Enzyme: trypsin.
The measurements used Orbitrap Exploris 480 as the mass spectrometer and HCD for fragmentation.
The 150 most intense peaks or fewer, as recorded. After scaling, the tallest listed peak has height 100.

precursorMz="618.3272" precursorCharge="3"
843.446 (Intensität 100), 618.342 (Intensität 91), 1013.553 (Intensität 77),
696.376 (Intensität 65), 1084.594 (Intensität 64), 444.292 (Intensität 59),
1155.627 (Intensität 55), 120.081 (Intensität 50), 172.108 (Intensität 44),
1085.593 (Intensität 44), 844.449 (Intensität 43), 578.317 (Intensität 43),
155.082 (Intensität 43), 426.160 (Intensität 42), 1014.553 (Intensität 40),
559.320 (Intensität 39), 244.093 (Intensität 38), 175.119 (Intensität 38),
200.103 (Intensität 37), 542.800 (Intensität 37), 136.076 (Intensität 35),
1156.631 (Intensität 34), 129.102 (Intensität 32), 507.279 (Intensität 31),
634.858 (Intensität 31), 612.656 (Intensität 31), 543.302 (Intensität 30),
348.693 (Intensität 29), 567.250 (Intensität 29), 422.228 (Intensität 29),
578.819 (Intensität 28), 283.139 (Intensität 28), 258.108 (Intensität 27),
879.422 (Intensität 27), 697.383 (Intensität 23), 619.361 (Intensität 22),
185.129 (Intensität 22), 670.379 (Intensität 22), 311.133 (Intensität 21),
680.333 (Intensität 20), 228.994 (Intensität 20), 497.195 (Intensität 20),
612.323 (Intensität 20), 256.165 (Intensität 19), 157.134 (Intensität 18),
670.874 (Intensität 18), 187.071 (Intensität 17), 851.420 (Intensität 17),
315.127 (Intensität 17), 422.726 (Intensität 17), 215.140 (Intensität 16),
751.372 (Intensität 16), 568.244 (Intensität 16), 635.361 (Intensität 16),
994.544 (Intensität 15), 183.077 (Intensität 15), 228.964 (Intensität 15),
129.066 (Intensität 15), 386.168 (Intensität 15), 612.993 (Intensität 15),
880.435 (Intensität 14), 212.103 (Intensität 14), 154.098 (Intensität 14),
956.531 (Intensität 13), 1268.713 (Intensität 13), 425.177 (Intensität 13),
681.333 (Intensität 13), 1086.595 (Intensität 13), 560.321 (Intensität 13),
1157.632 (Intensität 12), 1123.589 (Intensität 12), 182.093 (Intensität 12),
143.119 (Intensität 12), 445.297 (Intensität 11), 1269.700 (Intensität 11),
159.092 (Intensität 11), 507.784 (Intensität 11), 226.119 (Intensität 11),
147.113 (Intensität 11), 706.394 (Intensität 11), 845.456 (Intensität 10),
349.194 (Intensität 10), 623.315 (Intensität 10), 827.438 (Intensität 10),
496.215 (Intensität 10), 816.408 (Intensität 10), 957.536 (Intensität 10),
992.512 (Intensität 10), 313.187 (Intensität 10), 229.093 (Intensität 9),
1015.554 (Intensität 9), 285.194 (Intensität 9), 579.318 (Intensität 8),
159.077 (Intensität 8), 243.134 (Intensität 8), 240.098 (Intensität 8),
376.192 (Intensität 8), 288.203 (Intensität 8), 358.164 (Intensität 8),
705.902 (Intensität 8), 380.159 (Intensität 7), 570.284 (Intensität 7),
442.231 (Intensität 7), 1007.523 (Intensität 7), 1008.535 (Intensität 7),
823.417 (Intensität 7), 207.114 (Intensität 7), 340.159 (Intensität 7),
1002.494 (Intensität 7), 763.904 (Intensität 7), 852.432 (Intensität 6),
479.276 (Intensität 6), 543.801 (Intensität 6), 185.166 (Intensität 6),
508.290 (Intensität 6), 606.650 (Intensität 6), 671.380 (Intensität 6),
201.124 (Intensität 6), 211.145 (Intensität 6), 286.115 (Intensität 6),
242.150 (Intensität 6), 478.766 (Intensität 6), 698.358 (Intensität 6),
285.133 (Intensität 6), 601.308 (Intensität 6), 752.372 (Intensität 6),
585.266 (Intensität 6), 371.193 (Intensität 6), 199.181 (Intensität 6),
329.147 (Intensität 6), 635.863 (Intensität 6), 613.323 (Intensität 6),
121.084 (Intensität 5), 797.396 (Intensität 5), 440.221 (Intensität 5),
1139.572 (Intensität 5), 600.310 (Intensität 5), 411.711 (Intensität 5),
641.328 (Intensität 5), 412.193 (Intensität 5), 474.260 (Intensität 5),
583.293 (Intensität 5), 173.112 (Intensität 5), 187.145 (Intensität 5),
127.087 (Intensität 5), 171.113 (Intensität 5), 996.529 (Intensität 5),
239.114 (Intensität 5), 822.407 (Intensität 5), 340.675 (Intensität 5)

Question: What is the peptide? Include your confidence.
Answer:
* QAGADAALAAGIFHDGVIR - secure, 99%

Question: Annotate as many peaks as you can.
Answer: y1 at 175.119 | y2 at 288.203 | y4 at 444.292 | y5 at 559.320 | y6 at 696.376 | y6^2+ at 348.693 | y7 at 843.446 | y7^2+ at 422.228 | y8 at 956.531 | y8^2+ at 478.766 | y9 at 1013.553 | y9^2+ at 507.279 | y10 at 1084.594 | y10^2+ at 542.800 | y11 at 1155.627 | y11^2+ at 578.317 | y12 at 1268.713 | y12^2+ at 634.858 | y13^2+ at 670.379 | y14^2+ at 705.902 | y17^2+ at 827.438 | b2 at 200.103 | b7 at 585.266 | y9-17 at 996.529 | b2-18 at 182.093 | b2-17 at 183.077 | b3-18 at 239.114 | b3-17 at 240.098 | b4-17 at 311.133 | b5-18 at 425.177 | b5-17 at 426.160 | b6-18 at 496.215 | b6-17 at 497.195 | b7-18 at 567.250 | b8-18 at 680.333 | b9-18 at 751.372 | b10-18 at 822.407 | b12-18 at 992.512 | a2 at 172.108 | p-18^3+ at 612.323 | p-17^3+ at 612.656 | int AG at 129.066 | int GI-28 at 143.119 | int AL-28 at 157.134 | int AD-28 at 159.077 | int GI at 171.113 | int AL at 185.129 | int AD at 187.071 | int AGI at 242.150 | int GAD at 244.093 | int AAL at 256.165 | int ADA at 258.108 | int FH at 285.133 | int LAAG at 313.187 | int ADAA at 329.147 | int DAAL at 371.193 | F immonium at 120.081 | F immonium M+1 at 121.084 | a2 M+1 at 173.112 | y6^2+ M+1 at 349.194 | y7^2+ M+1 at 422.726 | y4 M+1 at 445.297 | y9^2+ M+1 at 507.784 | y9^2+ M+2 at 508.290 | y10^2+ M+1 at 543.302 | y10^2+ M+2 at 543.801 | y5 M+1 at 560.321 | y11^2+ M+1 at 578.819 | y11^2+ M+2 at 579.318 | p-17^3+ M+1 at 612.993 | p-17^3+ M+2 at 613.323 | y12^2+ M+1 at 635.361 | y12^2+ M+2 at 635.863 | b8-18 M+1 at 681.333 | y6 M+1 at 697.383 | b9-18 M+1 at 752.372 | y7 M+1 at 844.449 | y7 M+2 at 845.456 | y8 M+1 at 957.536 | y9 M+1 at 1014.553 | y9 M+2 at 1015.554 | y10 M+1 at 1085.593 | y10 M+2 at 1086.595 | y11 M+1 at 1156.631 | y11 M+2 at 1157.632

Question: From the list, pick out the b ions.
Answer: b2 and b7.